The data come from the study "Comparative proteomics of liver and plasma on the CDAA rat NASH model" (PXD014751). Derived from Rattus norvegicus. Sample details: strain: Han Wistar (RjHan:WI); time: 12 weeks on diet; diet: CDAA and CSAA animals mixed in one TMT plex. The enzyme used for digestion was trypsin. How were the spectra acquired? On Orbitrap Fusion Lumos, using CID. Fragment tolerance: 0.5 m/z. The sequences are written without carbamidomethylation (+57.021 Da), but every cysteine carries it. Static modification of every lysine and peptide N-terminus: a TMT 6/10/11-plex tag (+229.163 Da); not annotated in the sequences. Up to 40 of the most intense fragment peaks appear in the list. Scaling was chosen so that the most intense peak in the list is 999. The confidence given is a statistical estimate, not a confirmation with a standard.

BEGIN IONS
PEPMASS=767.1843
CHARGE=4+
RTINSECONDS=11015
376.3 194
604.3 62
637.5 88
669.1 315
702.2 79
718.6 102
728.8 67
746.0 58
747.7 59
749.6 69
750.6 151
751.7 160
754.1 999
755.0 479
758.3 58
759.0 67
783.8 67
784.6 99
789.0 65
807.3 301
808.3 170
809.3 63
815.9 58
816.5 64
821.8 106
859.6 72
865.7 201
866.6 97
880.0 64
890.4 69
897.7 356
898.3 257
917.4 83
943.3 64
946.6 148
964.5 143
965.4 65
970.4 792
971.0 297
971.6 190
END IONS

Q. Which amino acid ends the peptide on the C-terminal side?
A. It is lysine (K).

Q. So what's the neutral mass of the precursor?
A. By the relation M = (m/z − 1.00728) × 4, M is 3064.708 Da.

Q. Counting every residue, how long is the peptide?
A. It contains 19 residues.

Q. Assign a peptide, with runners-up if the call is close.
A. SIMMDGKDVMPEVNKVLDK
Posterior probability: 0.99

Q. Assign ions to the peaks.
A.
376.3,y1+
604.3,y3+
637.5,y7++
702.2,y8++
750.6,y9++
865.7,y11++
754.1,y14+++
917.4,y18+++
807.3,b5+
669.1,b8++
718.6,b9++
783.8,b10++
946.6,b13++
821.8,b16+++
808.3,b5+ isotope

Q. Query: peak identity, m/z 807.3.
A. At m/z 807.3: b5+, corresponding to the first 5 residues (SIMMD), charge 1+.